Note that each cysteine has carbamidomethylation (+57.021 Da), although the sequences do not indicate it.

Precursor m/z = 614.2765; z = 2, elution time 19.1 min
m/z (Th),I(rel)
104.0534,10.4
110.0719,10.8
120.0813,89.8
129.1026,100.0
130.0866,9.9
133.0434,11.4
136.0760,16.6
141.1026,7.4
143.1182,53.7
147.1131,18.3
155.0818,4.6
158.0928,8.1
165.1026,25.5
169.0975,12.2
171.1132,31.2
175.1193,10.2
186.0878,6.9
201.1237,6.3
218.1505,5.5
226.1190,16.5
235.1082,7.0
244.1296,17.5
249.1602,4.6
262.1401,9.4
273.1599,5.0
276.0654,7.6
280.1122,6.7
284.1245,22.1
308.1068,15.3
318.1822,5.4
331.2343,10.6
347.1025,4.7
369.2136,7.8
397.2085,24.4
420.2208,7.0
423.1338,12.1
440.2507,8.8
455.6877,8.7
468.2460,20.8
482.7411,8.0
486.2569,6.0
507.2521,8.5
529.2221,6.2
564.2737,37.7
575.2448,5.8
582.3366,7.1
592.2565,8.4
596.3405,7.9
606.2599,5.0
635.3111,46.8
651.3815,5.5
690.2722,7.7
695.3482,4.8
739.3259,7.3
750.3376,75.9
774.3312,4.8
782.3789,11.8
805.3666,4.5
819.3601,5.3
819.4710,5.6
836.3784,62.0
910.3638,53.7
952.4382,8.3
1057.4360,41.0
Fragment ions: {"imm(F)": 120.0813, "y8": 750.3376, "y9": 910.3638, "a2": 143.1182, "y7": 635.3111, "y10": 1057.4360, "y6": 564.2737, "b2": 171.1132, "internal-FC": 308.1068, "internal-FCD": 423.1338, "imm(C(cam))": 133.0434, "y1": 175.1193, "y9++": 455.6877, "y5": 507.2521, "y1-NH3": 158.0928, "internal-CD": 276.0654, "y4": 420.2208, "internal-FC-CO": 280.1122, "y10++": 529.2221, "b3": 318.1822, "internal-CDA": 347.1025}
Proposed peptide: AVFCDAGSSGTR (99%)
Modified residues: only the fixed ones | Neutral mass: 1226.538 Da

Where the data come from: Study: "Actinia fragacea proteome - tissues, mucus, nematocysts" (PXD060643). The sample was prepared from Actinia fragacea. Recorded for this sample: extract: SDT buffer protein extract, trypsin digest. The peptides come from proteins digested with trypsin. Spectra were acquired by HCD fragmentation; the instrument was Q Exactive HF.